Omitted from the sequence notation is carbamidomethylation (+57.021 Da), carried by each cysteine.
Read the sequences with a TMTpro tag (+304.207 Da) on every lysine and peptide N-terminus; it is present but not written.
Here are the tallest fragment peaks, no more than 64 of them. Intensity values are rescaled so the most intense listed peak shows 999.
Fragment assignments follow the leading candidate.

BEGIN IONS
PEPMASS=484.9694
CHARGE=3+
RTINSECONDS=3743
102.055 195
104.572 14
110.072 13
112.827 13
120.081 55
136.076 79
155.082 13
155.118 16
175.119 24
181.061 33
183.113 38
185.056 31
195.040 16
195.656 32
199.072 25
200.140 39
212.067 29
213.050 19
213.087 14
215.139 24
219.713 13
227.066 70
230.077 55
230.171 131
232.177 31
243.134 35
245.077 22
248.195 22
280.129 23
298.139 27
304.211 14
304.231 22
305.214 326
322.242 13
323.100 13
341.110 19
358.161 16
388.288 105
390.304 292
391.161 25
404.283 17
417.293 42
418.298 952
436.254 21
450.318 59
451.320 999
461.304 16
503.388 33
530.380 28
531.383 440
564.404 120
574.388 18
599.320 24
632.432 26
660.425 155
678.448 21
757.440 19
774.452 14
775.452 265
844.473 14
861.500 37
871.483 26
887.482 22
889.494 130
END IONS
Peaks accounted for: 451.320 y1 | 564.404 y2 | 678.448 y3 | 418.298 b1 | 531.383 b2 | 660.425 b3 | 775.452 b4 | 889.494 b5 | 757.440 b4-H2O | 871.483 b5-H2O | 390.304 a1 | 503.388 a2 | 632.432 a3 | 861.500 a5 | 215.139 internal-LE-CO | 227.066 internal-ED-H2O | 230.077 internal-DN | 243.134 internal-LE | 245.077 internal-ED | 358.161 internal-LED | 102.055 imm. E | 305.214 intact tag
Interpretation: ILEDNLK
Confidence in the match: 98%
Other contenders: none in contention
Molecular formula: C53[13C]14H115N11[15N]4O19
Theoretical neutral mass: 1451.8845 Da
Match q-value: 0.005
Source protein: ABC transporter E family member 2 (ABCE2, Q8LPJ4)
Residues: 159-165
Protein's organism: Arabidopsis thaliana
Precursor neutral mass: 1451.886 Da
Order taken from the database: none

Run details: Species: Arabidopsis thaliana. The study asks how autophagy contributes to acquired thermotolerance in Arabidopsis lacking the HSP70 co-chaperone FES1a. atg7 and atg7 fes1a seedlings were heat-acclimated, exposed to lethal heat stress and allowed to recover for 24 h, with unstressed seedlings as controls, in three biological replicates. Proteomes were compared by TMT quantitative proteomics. The sample: material: seedlings; medium: MS solid medium. Protease used: trypsin. Mass spectrometer: Q Exactive HF. Fragmentation method: HCD.